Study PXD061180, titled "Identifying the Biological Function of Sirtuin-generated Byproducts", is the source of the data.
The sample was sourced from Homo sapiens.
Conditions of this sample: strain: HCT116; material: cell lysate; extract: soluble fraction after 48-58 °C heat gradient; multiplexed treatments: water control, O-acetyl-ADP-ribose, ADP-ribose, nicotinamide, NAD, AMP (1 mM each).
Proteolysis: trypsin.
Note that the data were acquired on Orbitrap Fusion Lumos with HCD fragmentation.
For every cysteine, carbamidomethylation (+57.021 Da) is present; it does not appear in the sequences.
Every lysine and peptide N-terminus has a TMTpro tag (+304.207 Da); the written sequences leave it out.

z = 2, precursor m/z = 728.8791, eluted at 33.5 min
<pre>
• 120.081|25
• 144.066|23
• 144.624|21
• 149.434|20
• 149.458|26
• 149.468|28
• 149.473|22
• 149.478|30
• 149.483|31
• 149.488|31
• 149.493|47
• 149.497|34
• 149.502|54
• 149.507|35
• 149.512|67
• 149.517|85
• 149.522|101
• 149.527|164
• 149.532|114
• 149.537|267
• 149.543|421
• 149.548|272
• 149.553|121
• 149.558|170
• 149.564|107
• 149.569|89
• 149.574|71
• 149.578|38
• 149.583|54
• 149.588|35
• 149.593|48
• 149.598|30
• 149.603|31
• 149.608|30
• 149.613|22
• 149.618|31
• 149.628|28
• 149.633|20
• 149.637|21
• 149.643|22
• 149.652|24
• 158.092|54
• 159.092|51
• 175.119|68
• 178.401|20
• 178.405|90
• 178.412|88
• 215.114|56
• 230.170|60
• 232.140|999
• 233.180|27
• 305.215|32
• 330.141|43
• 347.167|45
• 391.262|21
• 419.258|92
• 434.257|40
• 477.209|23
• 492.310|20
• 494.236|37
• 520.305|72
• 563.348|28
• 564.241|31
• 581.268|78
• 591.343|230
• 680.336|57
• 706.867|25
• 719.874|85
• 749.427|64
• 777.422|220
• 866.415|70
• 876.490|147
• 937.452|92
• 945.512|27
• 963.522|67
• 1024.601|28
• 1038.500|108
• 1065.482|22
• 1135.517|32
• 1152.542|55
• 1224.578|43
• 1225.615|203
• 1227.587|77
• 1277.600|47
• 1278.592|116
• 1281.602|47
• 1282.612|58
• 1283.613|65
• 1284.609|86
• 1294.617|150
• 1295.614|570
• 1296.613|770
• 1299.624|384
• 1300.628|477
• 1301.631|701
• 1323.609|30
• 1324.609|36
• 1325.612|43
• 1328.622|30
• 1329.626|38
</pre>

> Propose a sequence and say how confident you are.
NTAWVSFDGR (confidence 0.99)

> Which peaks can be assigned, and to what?
120.081 imm F, 158.092 y1-NH3, 159.092 imm W, 175.119 y1, 215.114 y2-NH3, 232.140 y2, 305.215 tag ion, 330.141 y3-NH3, 347.167 y3, 391.262 a1, 419.258 b1, 477.209 y4-NH3, 492.310 a2, 494.236 y4, 520.305 b2, 563.348 a3, 564.241 y5-NH3, 581.268 y5, 591.343 b3, 680.336 y6, 719.874 p-H2O++, 749.427 a4, 777.422 b4, 866.415 y7, 876.490 b5, 937.452 y8, 945.512 b6-H2O, 963.522 b6, 1038.500 y9, 1225.615 b8

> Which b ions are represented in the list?
b1, b2, b3, b4, b5, b6 and b8.

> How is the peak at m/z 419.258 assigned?
Ion b1 is the peak at m/z 419.258: the first residue (N), charge 1+.